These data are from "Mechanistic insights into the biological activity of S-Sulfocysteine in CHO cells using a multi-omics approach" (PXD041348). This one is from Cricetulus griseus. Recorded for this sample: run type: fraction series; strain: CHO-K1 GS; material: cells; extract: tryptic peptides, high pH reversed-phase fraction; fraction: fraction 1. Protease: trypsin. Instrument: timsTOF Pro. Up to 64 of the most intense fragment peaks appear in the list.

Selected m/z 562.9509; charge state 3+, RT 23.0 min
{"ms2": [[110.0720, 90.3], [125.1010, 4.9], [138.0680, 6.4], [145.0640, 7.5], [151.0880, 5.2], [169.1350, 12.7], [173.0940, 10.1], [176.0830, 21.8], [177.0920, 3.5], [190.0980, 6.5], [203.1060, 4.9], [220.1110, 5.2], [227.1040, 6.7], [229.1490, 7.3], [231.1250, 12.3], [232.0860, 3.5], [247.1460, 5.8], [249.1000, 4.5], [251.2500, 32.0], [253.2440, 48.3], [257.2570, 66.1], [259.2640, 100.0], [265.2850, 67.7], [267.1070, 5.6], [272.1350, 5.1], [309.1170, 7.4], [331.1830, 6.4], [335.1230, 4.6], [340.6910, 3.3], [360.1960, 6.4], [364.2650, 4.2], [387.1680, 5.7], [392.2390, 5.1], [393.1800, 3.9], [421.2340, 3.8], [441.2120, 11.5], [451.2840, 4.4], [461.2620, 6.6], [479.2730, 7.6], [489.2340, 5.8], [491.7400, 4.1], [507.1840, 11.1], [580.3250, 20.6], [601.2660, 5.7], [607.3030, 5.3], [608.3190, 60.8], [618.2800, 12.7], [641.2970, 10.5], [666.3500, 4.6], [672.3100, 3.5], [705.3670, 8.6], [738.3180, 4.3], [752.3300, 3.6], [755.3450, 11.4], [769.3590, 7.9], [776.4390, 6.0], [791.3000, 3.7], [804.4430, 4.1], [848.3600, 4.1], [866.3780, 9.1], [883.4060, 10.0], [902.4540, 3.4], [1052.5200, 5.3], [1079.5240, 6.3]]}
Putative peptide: [+304.2071]-SSEPVQHEEARN
Estimated probability: 99%
Modified residues: a TMTpro tag on the N-terminus | Molecular formula: C63[13C]7H112N20[15N]2O26 | Monoisotopic mass: 1685.8294 Da | Bonds covered: 9 of 11 | Neutral mass: 1685.831 Da | Termini: one end was not made by the enzyme | Order not fixed by the main ion series: A10-N12
Fragment assignments: 110.07 [immonium H]; 272.14 [y2-NH3]; 360.20 [y3]; 392.24 [b1]; 451.28 [a2]; 461.26 [b2-H2O]; 479.27 [b2]; 489.23 [y4]; 491.74 [y8(2+)]; 580.33 [a3]; 601.27 [y5-NH3]; 608.32 [b3]; 618.28 [y5]; 705.37 [b4]; 738.32 [y6-NH3]; 755.35 [y6]; 776.44 [a5]; 804.44 [b5]; 866.38 [y7-NH3]; 883.41 [y7]; 1052.52 [b7-NH3]; 1079.52 [y9]